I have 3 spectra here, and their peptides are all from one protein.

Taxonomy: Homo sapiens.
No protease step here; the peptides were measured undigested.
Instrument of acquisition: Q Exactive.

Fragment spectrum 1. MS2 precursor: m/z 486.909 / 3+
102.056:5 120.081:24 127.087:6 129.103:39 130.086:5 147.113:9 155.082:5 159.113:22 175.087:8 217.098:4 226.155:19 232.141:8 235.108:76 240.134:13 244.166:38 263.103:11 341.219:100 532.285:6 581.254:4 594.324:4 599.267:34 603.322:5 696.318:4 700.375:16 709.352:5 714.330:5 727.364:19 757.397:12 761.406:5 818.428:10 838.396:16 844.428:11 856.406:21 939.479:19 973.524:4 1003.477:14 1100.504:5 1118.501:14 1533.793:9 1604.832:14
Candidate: DFEKPKEEDPPK 0.99
Labelled peaks:
147.113,y1+
244.166,y2+
341.219,y3+
714.330,y6+
939.479,y8+
263.103,b2+
1003.477,b8+
1118.501,b9+
129.103,y1-H2O+
130.086,y1-NH3+
226.155,y2-H2O+
696.318,y6-H2O+
235.108,a2+
599.267,PKEED internal
102.056,imm. E
120.081,imm. F

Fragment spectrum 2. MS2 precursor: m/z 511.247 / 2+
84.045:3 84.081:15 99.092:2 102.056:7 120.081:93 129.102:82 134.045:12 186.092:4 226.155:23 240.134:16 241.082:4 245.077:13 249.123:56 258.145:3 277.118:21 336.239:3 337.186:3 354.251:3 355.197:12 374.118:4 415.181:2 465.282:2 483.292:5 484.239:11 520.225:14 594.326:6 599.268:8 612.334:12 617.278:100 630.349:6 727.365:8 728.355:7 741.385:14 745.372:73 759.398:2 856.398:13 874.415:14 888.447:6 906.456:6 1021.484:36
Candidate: FEKPKEED 0.99
Labelled peaks:
134.045,y1+
520.225,y4+
617.278,y5+
745.372,y6+
874.415,y7+
277.118,b2+
759.398,b6+
888.447,b7+
245.077,y2-H2O+
374.118,y3-H2O+
599.268,y5-H2O+
727.365,y6-H2O+
856.398,y7-H2O+
249.123,a2+
1021.484,prec+
226.155,KP internal
240.134,EK-H2O internal
258.145,EK internal
337.186,EKP-H2O internal
354.251,KPK internal
355.197,EKP internal
483.292,EKPK internal
484.239,PKEE internal
84.045,imm. E-H2O
84.081,imm. K-NH3
102.056,imm. E
120.081,imm. F

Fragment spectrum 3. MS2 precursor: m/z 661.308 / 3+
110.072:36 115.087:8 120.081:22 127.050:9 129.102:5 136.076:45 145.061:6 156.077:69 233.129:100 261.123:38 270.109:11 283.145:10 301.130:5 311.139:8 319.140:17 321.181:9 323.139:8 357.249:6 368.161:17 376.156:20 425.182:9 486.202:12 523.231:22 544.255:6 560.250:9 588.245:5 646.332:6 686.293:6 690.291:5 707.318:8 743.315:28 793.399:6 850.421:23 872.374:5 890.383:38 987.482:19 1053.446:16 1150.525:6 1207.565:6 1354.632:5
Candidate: PYFGYFGYHGFGGRPPY 0.99
Labelled peaks:
646.332,y6+
793.399,y7+
850.421,y8+
987.482,y9+
1207.565,y11+
1354.632,y12+
261.123,b2+
233.129,a2+
283.145,YF-CO internal
301.130,YH internal
311.139,YF internal
319.140,GFGG internal
368.161,YFG internal
425.182,GYFG internal
110.072,imm. H
120.081,imm. F
136.076,imm. Y

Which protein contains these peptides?
Enamelin (ENAM, Q9NRM1).

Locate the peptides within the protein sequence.
PYFGYFGYHGFGGRPPY (198-214), DFEKPKEEDPPK (223-234), FEKPKEED (224-231).

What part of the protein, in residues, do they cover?
covered=29; length=1142 residues; coverage=3%